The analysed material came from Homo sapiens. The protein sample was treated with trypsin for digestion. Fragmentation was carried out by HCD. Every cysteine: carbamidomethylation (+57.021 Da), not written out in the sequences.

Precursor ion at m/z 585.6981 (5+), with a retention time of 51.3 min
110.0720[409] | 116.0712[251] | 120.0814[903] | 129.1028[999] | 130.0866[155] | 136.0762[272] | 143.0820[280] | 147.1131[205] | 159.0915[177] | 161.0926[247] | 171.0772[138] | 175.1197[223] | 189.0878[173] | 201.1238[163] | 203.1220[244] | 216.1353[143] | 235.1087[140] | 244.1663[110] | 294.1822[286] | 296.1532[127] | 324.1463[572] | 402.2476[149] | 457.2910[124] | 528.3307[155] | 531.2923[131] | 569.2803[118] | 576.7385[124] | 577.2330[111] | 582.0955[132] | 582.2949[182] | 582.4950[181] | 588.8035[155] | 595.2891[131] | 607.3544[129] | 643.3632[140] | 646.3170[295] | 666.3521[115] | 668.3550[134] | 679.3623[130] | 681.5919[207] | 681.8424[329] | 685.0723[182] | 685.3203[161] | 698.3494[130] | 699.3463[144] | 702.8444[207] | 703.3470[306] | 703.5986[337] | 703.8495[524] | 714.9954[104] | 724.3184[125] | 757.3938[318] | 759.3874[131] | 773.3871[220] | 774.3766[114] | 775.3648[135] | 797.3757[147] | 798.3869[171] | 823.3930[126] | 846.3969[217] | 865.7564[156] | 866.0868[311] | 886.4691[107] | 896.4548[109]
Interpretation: LSKEEIERM(ox)VLDAEKYKAEDEVQR [0.90]
Modifications: oxidation on M9
Formula: C124H206N34O45S
Theoretical neutral mass: 2923.4597 Da
Mass error: -1.9 ppm
Bonds covered: 10 of 23
Organism: Homo sapiens
Matched peaks:
| m/z | ion |
|---|---|
| 175.1197 | y1 |
| 402.2476 | y3 |
| 531.2923 | y4 |
| 646.3170 | y5 |
| 775.3648 | y6 |
| 846.3969 | y7 |
| 569.2803 | y9^2 |
| 699.3463 | y17^3 |
| 866.0868 | y21^3 |
| 201.1238 | b2 |
| 757.3938 | b13-17^2 |
| 582.0955 | parent-18^5 |
| 582.2949 | parent-17^5 |
| 136.0762 | Y immonium |
| 582.4950 | parent-17^5 isotope |